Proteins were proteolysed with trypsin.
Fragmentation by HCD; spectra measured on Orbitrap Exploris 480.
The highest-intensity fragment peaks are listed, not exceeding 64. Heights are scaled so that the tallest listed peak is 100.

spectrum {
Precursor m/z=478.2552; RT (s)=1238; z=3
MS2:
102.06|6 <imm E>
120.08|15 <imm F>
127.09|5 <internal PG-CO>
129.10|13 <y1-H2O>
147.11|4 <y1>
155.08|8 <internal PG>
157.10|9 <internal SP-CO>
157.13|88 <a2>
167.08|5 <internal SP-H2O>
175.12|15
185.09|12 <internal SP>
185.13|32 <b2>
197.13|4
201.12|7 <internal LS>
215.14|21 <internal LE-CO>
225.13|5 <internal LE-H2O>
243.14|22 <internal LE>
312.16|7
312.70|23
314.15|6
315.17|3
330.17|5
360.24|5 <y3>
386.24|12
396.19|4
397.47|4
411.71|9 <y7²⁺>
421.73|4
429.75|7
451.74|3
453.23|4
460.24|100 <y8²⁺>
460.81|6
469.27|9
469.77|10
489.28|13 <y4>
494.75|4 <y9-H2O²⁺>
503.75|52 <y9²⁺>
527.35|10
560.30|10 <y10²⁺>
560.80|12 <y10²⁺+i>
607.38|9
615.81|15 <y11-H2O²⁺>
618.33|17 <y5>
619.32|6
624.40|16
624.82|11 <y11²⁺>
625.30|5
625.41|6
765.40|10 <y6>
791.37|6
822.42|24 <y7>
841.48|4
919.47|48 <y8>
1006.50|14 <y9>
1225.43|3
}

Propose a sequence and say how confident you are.
ALELSPGFEEGRK, probability 0.99